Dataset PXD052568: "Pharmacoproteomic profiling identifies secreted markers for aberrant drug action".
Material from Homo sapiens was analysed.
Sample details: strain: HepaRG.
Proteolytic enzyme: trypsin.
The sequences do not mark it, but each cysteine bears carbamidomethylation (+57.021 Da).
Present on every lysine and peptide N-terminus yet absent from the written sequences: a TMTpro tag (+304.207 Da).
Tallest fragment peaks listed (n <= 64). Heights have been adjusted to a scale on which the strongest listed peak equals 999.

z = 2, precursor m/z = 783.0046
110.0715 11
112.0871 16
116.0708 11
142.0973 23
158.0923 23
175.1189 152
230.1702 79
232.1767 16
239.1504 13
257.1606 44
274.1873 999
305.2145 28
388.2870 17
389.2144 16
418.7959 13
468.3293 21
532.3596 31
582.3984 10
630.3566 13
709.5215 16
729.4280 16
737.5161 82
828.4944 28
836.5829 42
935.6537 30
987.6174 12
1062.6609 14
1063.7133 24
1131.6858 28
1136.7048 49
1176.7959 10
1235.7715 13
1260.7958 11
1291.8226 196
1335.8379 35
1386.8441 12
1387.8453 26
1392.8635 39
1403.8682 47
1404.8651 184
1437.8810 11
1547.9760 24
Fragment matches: 175.1189 -> y1 +R; 274.1873 -> y2 +V; 389.2144 -> y3 +D; 630.3566 -> y5 +QL; 729.4280 -> y6 +V; 828.4944 -> y7 +V; 737.5161 -> b1 +K; 836.5829 -> b2 +V; 935.6537 -> b3 +V; 1063.7133 -> b4 +Q; 532.3596 -> b4++; 1176.7959 -> b5 +L; 1291.8226 -> b6 +D; 158.0923 -> y1-NH3; 257.1606 -> y2-NH3; 709.5215 -> a1; 112.0871 -> immonium R-NH3; 305.2145 -> intact tag
Rank 1: KVVQLDVR (secure, 99%)
Chemical formula: C58[13C]14H127N15[15N]4O18
Error: -0.7 ppm
Intensity explained: 71%
Source protein: Apoptosis-inducing factor 1, mitochondrial (AIFM1, O95831)
Location: 232-239
Species: Homo sapiens
Precursor neutral mass: 1563.995 Da
Order not shown by the fragments: none